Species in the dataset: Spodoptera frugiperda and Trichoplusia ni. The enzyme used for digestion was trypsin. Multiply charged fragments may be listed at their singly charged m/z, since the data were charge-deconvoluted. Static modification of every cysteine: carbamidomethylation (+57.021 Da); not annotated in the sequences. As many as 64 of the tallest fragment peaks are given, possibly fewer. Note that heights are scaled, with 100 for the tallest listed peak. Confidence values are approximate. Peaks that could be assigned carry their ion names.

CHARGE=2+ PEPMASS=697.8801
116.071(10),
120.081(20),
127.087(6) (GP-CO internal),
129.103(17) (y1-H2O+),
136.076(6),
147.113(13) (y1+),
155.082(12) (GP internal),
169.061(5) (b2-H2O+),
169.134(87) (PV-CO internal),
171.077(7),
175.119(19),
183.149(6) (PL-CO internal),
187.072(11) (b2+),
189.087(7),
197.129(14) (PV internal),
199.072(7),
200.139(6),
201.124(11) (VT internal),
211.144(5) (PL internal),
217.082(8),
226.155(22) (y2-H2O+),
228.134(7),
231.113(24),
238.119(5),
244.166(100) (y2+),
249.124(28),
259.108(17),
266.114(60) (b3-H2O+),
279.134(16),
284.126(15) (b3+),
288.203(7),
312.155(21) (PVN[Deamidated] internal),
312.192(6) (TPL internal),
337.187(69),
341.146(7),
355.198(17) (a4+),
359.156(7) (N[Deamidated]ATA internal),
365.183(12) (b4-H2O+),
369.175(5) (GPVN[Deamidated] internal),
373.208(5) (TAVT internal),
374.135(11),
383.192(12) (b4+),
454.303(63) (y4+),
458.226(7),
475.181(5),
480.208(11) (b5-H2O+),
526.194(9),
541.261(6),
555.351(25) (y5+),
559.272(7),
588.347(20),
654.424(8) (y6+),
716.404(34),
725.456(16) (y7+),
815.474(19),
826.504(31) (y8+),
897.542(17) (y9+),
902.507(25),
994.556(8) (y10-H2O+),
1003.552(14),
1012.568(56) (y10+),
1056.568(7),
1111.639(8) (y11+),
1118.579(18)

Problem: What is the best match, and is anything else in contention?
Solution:
#1 EGPVN[Deamidated]ATAVTPLPK [0.99]